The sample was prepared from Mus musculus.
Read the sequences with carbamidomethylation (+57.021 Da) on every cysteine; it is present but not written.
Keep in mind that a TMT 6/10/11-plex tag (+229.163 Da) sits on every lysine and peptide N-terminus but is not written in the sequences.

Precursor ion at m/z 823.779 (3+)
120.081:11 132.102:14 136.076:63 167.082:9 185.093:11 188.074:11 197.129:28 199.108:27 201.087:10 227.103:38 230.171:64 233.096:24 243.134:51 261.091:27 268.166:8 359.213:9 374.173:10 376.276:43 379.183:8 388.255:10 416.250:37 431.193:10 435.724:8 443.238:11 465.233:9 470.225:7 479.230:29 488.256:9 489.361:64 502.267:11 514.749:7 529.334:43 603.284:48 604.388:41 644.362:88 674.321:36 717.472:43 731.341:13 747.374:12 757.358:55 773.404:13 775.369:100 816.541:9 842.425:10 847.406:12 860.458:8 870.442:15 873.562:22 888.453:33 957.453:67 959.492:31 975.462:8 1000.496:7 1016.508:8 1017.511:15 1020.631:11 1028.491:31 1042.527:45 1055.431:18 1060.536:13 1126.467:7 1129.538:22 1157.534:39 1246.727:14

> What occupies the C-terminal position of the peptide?
Residue: lysine (K).

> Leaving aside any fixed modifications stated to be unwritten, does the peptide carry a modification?
Yes, this peptide carries deamidation on N3.

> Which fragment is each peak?
* 120.08 = immonium F
* 136.08 = immonium Y
* 199.11 = internal PE-CO
* 227.10 = internal PE
* 230.17 = whole tag
* 359.21 = b1
* 374.17 = internal PEF
* 376.28 = y1
* 431.19 = internal PEFG
* 488.26 = b2
* 489.36 = y2
* 603.28 = b3
* 604.39 = y3
* 674.32 = b4
* 717.47 = y4
* 747.37 = a5
* 757.36 = b5-H2O
* 775.37 = b5
* 816.54 = y5
* 860.46 = a6
* 870.44 = b6-H2O
* 873.56 = y6
* 888.45 = b6
* 959.49 = b7
* 1020.63 = y7
* 1042.53 = b8-H2O
* 1060.54 = b8
* 1246.73 = y9

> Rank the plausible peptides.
{"EEN(deam)ATIATYPEFGVLDLK": 0.99}

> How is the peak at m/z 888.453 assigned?
m/z: 888.453 | Ion: b6 | Description: the first 6 residues (EENATI), charge 1+

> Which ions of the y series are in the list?
y1, y2, y3, y4, y5, y6, y7 and y9.